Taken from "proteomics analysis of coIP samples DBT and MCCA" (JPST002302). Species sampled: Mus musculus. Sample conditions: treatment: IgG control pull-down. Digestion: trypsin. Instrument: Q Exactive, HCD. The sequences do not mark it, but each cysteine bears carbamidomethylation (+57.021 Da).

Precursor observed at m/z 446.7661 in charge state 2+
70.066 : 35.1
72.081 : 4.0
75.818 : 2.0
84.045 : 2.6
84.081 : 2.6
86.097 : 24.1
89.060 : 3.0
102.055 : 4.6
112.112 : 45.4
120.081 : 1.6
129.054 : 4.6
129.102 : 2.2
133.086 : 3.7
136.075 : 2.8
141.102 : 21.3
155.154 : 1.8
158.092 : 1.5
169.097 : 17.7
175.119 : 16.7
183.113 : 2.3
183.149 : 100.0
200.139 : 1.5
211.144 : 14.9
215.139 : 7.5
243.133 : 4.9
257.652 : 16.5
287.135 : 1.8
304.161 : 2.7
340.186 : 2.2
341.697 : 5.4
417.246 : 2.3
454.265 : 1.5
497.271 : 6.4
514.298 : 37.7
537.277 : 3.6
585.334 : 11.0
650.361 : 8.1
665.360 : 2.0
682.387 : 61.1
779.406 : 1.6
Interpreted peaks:
- a_2, 183.15
- y_6, 682.39
- y_4, 514.30
- imm. P, 70.07
- imm. L/I, 86.10
- internal PA-CO, 141.10
- internal PA, 169.10
- y_1, 175.12
- y_4++, 257.65
- b_2, 211.14
- y_5, 585.33
- internal IE-CO, 215.14
- y_4-NH3, 497.27
- y_6++, 341.70
- internal IE, 243.13
- imm. E, 102.06
- y_2, 304.16
- imm. E-H2O, 84.05
- y_3, 417.25
- internal PIE, 340.19
- y_6-NH3, 665.36
- y_2-NH3, 287.14
- y_1-NH3, 158.09
Best match: [Delta:H(2)C(2)]-ALPAPIER (highly likely, 85%)
Modified residues: an acetaldehyde adduct on the N-terminus
Calculated mass: 891.5178 Da
Bonds covered: 6 of 7
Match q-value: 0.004
Observed mass: 891.518 Da